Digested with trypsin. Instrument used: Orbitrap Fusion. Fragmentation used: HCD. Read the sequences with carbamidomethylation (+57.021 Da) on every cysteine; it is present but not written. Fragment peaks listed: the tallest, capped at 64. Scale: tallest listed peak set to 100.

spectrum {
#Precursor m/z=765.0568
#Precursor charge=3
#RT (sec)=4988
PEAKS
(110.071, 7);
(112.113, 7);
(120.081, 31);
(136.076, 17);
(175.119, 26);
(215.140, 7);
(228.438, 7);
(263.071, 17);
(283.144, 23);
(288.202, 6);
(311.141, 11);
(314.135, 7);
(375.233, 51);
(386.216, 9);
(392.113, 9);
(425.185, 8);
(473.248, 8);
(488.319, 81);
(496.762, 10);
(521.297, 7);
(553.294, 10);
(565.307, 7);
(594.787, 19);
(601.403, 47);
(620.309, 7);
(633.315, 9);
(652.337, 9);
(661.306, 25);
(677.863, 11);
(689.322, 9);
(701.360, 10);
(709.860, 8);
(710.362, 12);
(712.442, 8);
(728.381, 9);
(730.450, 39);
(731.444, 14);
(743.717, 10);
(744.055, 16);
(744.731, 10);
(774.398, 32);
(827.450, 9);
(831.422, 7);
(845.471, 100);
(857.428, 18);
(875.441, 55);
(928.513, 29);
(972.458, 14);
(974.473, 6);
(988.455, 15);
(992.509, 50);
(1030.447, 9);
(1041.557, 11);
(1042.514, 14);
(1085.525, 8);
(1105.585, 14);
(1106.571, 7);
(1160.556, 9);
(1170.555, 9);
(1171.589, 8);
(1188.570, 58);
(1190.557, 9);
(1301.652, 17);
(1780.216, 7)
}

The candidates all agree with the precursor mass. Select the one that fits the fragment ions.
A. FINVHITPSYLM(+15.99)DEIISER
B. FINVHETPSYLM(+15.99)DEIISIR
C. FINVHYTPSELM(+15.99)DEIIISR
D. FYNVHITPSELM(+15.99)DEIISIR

D, namely FYNVHITPSELM(+15.99)DEIISIR. The number of matched b and y ions is 1 for A, 14 for B, 16 for C and 20 for D.

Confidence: 99%
Identified fragments:
imm. H	110.071
imm. F	120.081
imm. Y	136.076
y1	175.119
int(IT)	215.140
int(M(+15.99)D)	263.071
a2	283.144
y2	288.202
b2	311.141
int(PSE)	314.135
y3	375.233
int(M(+15.99)DE)	392.113
b3	425.185
y4	488.319
y8(2+)	496.762
y9-64(2+)	521.297
y9(2+)	553.294
b10(2+)	594.787
y5	601.403
a5	633.315
y11-18(2+)	652.337
b5	661.306
y12-64(2+)	677.863
y12-17(2+)	701.360
y12(2+)	709.860
y12(2+) isotope	710.362
y6-18	712.442
y6	730.450
b6	774.398
y7-18	827.450
y7	845.471
b7-18	857.428
b7	875.441
y8-64	928.513
y8	992.509
b9-17	1042.514
y9	1105.585
b10-18	1170.555
b10	1188.570
b11	1301.652